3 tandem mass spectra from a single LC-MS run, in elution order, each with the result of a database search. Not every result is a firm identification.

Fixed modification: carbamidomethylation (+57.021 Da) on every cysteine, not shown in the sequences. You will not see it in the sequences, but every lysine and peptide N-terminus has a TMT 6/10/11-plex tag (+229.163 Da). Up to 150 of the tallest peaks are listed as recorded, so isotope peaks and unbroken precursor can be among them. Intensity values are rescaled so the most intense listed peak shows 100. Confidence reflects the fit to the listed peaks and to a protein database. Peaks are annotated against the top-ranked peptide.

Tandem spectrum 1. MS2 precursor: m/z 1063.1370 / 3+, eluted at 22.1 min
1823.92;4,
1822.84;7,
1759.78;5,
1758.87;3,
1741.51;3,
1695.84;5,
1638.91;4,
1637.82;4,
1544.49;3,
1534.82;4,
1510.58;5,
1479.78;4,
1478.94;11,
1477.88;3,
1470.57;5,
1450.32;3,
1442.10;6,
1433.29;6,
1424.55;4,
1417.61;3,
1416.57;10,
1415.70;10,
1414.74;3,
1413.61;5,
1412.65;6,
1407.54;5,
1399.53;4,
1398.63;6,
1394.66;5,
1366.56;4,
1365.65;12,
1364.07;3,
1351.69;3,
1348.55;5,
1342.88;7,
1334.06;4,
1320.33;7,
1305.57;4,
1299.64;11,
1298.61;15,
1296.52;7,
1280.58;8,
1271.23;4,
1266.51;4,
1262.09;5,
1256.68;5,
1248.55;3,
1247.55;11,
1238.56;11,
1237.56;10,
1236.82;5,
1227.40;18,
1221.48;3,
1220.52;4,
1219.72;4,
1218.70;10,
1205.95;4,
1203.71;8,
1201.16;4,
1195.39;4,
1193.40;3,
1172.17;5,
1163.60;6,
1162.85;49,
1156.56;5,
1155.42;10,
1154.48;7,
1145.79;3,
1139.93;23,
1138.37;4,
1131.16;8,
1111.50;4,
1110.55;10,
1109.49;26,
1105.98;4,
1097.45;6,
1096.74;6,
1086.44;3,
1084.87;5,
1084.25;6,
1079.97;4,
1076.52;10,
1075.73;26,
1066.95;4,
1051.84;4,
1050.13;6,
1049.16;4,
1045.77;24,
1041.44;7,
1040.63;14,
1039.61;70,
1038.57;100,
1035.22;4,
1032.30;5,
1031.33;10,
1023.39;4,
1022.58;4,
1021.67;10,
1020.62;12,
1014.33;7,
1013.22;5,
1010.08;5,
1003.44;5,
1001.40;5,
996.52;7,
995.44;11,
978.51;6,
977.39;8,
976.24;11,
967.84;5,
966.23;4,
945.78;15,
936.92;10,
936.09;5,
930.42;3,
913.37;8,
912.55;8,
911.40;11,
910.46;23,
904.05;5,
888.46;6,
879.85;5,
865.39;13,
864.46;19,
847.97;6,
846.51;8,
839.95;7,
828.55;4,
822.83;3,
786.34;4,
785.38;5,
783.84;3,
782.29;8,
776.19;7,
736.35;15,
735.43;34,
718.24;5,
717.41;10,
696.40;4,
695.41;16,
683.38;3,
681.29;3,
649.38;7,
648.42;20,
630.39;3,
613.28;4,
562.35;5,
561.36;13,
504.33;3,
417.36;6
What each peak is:
ion	m/z
y6	561.36
y6 isotope	562.35
y7-18	630.39
y7	648.42
y7 isotope	649.38
y13^2+	683.38
b4	695.41
b4 isotope	696.40
y8-18	717.41
y8-18 isotope	718.24
y8	735.43
y8 isotope	736.35
y9	864.46
y9 isotope	865.39
y17^2+	888.46
b6	910.46
b6 isotope	911.40
y18^2+	945.78
b15^2+	976.24
y10	995.44
y10 isotope	996.52
b7-18	1020.62
b7-18 isotope	1021.67
b7	1038.57
b7 isotope	1039.61
y20^2+	1075.73
y11	1109.49
y11 isotope	1110.55
y21^2+	1139.93
b18^2+	1162.85
y22^2+	1203.71
y12-17	1220.52
y12-17 isotope	1221.48
b19^2+	1227.40
y12	1237.56
b9	1298.61
b9 isotope	1299.64
y13	1365.65
y13 isotope	1366.56
b10	1412.65
b10 isotope	1413.61
y26^2+	1415.70
b25^2+	1478.94
b12	1637.82
b12 isotope	1638.91
b14	1822.84
b14 isotope	1823.92
Call: QSSYSQQPYNN(-17.03)QGQQQNMESSGSQGGR (0.70); alternatively QSSYSQQPYNNQ(-17.03)GQQQNMESSGSQGGR (0.10); alternatively QSSYSQQPYN(-17.03)NQGQQQNMESSGSQGGR (0.05)

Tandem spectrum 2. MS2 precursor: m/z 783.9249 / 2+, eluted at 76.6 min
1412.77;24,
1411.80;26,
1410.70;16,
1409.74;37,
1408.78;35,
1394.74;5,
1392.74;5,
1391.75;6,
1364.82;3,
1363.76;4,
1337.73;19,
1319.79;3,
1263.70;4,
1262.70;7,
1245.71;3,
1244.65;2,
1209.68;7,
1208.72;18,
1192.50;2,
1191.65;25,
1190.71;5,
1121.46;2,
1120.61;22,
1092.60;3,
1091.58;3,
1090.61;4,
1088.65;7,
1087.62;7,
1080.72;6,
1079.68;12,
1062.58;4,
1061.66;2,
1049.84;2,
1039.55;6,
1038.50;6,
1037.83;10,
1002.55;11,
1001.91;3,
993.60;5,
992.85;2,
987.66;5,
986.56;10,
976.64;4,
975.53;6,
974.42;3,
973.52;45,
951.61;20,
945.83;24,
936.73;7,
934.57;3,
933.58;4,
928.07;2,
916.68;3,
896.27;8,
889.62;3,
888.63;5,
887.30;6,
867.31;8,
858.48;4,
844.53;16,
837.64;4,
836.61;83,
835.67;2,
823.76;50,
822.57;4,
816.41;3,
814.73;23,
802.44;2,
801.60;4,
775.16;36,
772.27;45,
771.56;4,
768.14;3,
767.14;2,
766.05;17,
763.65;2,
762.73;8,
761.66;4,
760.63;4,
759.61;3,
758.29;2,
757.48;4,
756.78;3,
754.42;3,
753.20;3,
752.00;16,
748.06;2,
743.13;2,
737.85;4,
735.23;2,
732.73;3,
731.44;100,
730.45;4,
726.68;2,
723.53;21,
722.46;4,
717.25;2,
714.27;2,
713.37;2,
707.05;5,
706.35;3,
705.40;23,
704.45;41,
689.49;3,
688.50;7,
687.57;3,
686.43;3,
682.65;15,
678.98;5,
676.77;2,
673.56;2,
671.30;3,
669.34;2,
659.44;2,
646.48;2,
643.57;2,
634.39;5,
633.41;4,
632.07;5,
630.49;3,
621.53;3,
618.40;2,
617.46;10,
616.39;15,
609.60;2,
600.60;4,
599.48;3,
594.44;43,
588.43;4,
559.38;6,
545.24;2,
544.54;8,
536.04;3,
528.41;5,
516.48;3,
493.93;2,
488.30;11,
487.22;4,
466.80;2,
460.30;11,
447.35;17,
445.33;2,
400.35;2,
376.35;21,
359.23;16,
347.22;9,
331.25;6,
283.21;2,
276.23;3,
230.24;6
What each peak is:
ion	m/z
a1	331.25
b1	359.23
y1	376.35
y2	447.35
a2	460.30
b2	488.30
a3	588.43
y3	594.44
b3	616.39
b4-18	713.37
y4	723.53
b4	731.44
p-18^2+	775.16
y5	836.61
y5 isotope	837.64
b5	844.53
y6-18	933.58
y6	951.61
b6	973.52
b6 isotope	974.42
y7-18	1061.66
y7	1079.68
y7 isotope	1080.72
b7	1120.61
b7 isotope	1121.46
y8-18	1190.71
b8	1191.65
b8 isotope	1192.50
y8	1208.72
y8 isotope	1209.68
Call: EQ(+0.98)QDLEFAK (0.90); alternatively EQQ(+0.98)DLEFAK (0.05)
Theoretical neutral mass: 1565.8343 Da
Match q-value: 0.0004

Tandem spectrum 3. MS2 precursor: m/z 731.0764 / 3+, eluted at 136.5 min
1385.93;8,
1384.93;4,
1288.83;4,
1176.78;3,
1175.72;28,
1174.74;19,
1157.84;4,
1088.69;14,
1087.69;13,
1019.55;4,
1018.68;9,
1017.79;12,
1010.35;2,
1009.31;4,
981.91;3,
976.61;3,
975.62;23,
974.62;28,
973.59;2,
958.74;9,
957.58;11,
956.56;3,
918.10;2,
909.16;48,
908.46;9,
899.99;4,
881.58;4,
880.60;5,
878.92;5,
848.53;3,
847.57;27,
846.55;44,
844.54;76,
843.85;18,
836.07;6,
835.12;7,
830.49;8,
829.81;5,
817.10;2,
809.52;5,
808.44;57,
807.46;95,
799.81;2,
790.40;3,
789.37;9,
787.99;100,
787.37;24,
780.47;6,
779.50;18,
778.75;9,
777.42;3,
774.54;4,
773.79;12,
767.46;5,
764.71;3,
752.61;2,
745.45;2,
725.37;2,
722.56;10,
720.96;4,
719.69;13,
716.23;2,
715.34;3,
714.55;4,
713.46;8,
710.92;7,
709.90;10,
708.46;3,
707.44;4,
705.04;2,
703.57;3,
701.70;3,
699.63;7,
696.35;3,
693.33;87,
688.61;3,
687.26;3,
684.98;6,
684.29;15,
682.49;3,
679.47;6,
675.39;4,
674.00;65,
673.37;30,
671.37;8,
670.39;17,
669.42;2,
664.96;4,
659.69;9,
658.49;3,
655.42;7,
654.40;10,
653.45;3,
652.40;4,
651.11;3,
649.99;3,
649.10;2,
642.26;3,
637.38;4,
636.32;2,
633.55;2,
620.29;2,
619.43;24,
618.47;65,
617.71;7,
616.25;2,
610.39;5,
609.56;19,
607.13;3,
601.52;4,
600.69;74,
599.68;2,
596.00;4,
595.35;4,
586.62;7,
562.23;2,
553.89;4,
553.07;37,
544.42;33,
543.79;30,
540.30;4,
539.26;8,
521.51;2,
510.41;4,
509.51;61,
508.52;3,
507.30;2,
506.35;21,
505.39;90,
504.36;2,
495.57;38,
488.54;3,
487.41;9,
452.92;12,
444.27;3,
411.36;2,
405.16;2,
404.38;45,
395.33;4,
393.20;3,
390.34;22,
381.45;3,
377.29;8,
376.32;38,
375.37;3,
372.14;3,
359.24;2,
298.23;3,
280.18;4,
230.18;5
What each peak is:
ion	m/z
y1	376.32
y1 isotope	377.29
b6^2+	404.38
b7^2+	452.92
y2-18	487.41
y2-18 isotope	488.54
y2	505.39
y2 isotope	506.35
b8^2+	509.51
b9-18^2+	543.79
b3 or y7^2+	544.42
b9^2+	553.07
b10^2+	609.56
y3	618.47
y3 isotope	619.43
b5-18	652.40
b5	670.39
b5 isotope	671.37
b11^2+	673.37
y10^2+	693.33
y4-18	713.46
b6-18	789.37
b6	807.46
b6 isotope	808.44
b14^2+	843.85
y5	846.55
y5 isotope	847.57
b15^2+	908.46
y6-17	957.58
y6	974.62
y7	1087.69
y8	1174.74
y10	1384.93
Call: AQDGS(-18.01)HPLSLQDLIEK (0.55); alternatively AQD(-18.01)GSHPLSLQDLIEK (0.30)

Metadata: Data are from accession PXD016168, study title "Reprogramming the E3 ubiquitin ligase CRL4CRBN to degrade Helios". The sample was obtained from Homo sapiens. Proteolytic enzyme: trypsin. Setup: Orbitrap Fusion Lumos, CID. Fragments were measured at unit resolution, so match them within 0.5 m/z.